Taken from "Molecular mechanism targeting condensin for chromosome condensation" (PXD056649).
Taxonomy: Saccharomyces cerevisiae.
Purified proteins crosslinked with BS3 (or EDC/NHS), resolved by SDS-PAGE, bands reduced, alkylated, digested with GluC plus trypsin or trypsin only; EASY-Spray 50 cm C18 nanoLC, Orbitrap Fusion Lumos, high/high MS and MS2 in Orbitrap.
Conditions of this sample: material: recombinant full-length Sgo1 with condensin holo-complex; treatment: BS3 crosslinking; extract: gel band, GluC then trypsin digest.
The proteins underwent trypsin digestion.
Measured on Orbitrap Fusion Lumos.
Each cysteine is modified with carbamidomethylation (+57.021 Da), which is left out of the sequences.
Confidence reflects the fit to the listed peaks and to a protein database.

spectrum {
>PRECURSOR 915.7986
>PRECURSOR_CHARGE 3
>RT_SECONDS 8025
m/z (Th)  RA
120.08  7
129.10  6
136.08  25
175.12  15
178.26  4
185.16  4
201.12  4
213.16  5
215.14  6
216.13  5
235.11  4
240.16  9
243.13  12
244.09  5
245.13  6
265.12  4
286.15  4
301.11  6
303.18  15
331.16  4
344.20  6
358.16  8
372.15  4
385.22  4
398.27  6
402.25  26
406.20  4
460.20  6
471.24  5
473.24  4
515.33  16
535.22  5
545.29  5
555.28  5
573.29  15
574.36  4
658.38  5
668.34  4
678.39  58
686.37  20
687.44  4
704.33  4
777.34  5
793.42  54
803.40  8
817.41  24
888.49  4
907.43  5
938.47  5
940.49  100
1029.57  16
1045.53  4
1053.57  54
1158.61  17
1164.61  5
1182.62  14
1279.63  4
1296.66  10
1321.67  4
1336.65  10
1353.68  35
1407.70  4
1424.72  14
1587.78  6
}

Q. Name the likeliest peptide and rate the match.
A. SKDEIIMVIEYAGNELFDYIVQR
Certainty: 99%

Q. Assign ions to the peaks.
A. {"immonium F": 120.08, "immonium Y": 136.08, "y1": 175.12, "VI-CO internal": 185.16, "VI internal": 213.16, "EI-CO internal": 215.14, "b2": 216.13, "YA internal": 235.11, "EI internal": 243.13, "NE internal": 244.09, "IM internal": 245.13, "y2-NH3": 286.15, "GNE internal": 301.11, "y2": 303.18, "b3": 331.16, "IMV internal": 344.20, "DEI internal": 358.16, "AGNE internal": 372.15, "y3-NH3": 385.22, "y3": 402.25, "IEY internal": 406.20, "b4": 460.20, "DEII internal": 471.24, "MVIE internal": 473.24, "y4": 515.33, "a5": 545.29, "b5-H2O": 555.28, "b5": 573.29, "a6": 658.38, "y11-H2O++": 668.34, "y5": 678.39, "b6": 686.37, "y6": 793.42, "b7": 817.41, "y7": 940.49, "b9": 1029.57, "y8": 1053.57, "b10": 1158.61, "y9-H2O": 1164.61, "y9": 1182.62, "y10-NH3": 1279.63, "y10": 1296.66, "b11": 1321.67, "y11-NH3": 1336.65, "y11": 1353.68, "y12-NH3": 1407.70, "y12": 1424.72, "y13": 1587.78}

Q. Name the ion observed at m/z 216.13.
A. The peak at m/z 216.13 comes from b2, that is, the first 2 residues (SK), charge 1+.

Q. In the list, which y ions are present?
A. y1, y2, y3, y4, y5, y6, y7, y8, y9, y10, y11, y12 and y13.

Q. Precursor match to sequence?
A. Calculated m/z: 915.7983; error: +0.3 ppm.